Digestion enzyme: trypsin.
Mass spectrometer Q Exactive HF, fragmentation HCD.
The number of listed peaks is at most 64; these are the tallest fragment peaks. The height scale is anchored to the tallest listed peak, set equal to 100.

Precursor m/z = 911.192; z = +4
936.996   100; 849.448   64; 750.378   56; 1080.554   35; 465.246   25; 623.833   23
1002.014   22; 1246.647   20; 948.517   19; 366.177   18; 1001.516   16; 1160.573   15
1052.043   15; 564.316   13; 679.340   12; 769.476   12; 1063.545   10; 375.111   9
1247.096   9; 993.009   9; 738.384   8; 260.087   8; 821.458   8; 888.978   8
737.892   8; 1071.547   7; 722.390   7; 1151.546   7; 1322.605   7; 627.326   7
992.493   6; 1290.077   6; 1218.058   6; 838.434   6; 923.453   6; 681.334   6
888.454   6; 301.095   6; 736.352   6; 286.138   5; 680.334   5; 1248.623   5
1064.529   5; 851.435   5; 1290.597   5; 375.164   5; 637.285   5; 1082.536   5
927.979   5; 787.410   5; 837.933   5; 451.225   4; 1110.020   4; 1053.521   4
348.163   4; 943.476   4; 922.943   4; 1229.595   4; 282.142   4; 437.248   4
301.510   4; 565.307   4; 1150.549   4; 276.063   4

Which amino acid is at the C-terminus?
R, that is, arginine.

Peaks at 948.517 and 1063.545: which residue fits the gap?
The difference is 115.028, which corresponds to aspartate (D), residue mass 115.027.

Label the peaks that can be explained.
[(769.476, "y6"), (1246.647, "y11"), (623.833, "y11++"), (681.334, "y12++"), (737.892, "y13++"), (787.410, "y14++"), (837.933, "y15++"), (936.996, "y17++"), (1001.516, "y18++"), (1052.043, "y19++"), (1080.554, "y20++"), (1160.573, "y21++"), (366.177, "b3"), (465.246, "b4"), (564.316, "b5"), (679.340, "b6"), (750.378, "b7"), (849.448, "b8"), (948.517, "b9"), (1063.545, "b10"), (1322.605, "b13"), (927.979, "y17-H2O++"), (993.009, "y18-NH3++"), (1071.547, "y20-H2O++"), (1151.546, "y21-H2O++"), (348.163, "b3-H2O"), (437.248, "a4"), (821.458, "a8"), (260.087, "int(DSG)"), (276.063, "int(DC(+57.02))"), (286.138, "int(VDA)"), (838.434, "y15++ isotope"), (1002.014, "y18++ isotope")]

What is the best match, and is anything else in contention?
LDHVVDAVVDSGDC(+57.02)GTEPTTVIDFSGGEPEIVRR
How sure: confident
Also possible: none